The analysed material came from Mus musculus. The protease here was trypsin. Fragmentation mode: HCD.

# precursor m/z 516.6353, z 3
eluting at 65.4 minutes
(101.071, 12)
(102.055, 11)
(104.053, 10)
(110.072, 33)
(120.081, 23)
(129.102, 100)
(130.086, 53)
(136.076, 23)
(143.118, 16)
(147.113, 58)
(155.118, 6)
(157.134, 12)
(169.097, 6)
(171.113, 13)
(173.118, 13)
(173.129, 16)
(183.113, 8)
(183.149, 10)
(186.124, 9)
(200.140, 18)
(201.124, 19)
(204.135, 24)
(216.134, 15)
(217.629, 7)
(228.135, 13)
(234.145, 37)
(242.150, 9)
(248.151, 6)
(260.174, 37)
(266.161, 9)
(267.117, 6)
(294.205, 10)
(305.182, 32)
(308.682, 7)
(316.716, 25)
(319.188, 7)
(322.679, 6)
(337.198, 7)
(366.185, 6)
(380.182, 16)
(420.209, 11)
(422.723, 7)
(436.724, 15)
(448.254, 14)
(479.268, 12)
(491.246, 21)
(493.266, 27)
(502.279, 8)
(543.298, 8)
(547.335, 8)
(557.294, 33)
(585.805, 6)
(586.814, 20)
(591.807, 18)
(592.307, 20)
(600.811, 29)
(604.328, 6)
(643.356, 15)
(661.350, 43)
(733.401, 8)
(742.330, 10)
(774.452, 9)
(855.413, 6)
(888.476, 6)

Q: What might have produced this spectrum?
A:
- HKAPIINIGIADTGK: 99%

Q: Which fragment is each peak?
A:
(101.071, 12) none
(102.055, 11) none
(104.053, 10) none
(110.072, 33) imm H
(120.081, 23) none
(129.102, 100) y1-H2O
(130.086, 53) y1-NH3
(136.076, 23) none
(143.118, 16) none
(147.113, 58) y1
(155.118, 6) none
(157.134, 12) none
(169.097, 6) none
(171.113, 13) none
(173.118, 13) none
(173.129, 16) none
(183.113, 8) none
(183.149, 10) none
(186.124, 9) y2-H2O
(200.140, 18) none
(201.124, 19) none
(204.135, 24) y2
(216.134, 15) none
(217.629, 7) b4^2+
(228.135, 13) none
(234.145, 37) none
(242.150, 9) internal GIA
(248.151, 6) b2-H2O
(260.174, 37) none
(266.161, 9) b2
(267.117, 6) none
(294.205, 10) none
(305.182, 32) y3
(308.682, 7) none
(316.716, 25) none
(319.188, 7) b3-H2O
(322.679, 6) none
(337.198, 7) b3
(366.185, 6) none
(380.182, 16) none
(420.209, 11) y4
(422.723, 7) none
(436.724, 15) none
(448.254, 14) none
(479.268, 12) none
(491.246, 21) y5
(493.266, 27) none
(502.279, 8) none
(543.298, 8) none
(547.335, 8) b5
(557.294, 33) none
(585.805, 6) none
(586.814, 20) none
(591.807, 18) none
(592.307, 20) none
(600.811, 29) none
(604.328, 6) y6
(643.356, 15) none
(661.350, 43) y7
(733.401, 8) none
(742.330, 10) none
(774.452, 9) precursor^2+
(855.413, 6) none
(888.476, 6) y9